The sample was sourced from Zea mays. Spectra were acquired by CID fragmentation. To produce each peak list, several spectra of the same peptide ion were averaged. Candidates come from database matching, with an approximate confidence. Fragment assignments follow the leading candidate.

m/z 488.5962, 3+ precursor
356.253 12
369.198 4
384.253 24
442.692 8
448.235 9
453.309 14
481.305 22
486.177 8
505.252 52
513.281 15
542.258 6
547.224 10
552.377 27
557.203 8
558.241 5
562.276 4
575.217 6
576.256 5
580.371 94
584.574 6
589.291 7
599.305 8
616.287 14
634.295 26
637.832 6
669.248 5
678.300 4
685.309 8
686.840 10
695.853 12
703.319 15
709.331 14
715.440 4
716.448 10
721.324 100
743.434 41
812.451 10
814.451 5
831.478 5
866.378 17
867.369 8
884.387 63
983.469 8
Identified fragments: 384.253 [b4+] | 442.692 [y8++] | 448.235 [y4+] | 453.309 [a5+] | 481.305 [b5+] | 505.252 [y5+] | 552.377 [a6+] | 576.256 [PVYSE internal] | 580.371 [b6+] | 616.287 [y6-H2O+] | 634.295 [y6+] | 703.319 [y7-H2O+] | 715.440 [a7+] | 721.324 [y7+] | 743.434 [b7+] | 812.451 [b8-H2O+] | 866.378 [y8-H2O+] | 867.369 [y8-NH3+] | 884.387 [y8+]
Rank 1: KVGVPVYSEGTEAK
Assignment confidence: almost certain
Monoisotopic mass: 1462.7668 Da | Bond coverage: 7 of 13 | Order taken from the database: K1-V4, T11-K14